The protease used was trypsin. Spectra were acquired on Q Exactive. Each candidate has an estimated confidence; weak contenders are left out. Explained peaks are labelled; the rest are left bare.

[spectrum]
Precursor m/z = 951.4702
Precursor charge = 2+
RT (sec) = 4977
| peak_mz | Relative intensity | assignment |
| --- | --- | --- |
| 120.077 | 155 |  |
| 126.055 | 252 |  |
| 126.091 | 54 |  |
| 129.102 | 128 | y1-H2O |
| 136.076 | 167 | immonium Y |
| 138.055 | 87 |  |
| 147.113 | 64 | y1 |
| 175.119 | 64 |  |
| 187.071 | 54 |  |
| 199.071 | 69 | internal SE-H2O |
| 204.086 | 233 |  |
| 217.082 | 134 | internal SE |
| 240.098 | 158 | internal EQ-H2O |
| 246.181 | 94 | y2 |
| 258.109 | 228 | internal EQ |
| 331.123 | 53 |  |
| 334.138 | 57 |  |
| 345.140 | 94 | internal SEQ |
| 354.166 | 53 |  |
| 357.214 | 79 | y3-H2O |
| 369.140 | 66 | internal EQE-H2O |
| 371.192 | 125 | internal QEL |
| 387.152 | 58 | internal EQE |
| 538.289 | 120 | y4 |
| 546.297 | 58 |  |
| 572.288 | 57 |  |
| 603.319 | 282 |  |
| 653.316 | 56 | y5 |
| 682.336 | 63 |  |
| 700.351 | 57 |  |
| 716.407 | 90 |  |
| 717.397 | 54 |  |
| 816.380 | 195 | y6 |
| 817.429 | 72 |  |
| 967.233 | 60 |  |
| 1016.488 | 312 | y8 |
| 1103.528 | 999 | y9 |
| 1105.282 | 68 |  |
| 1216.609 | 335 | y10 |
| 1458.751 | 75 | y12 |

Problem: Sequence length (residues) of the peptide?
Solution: 16 residues long.

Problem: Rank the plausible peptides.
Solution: VSEQELLSSIYDYEVK (firm, 99%)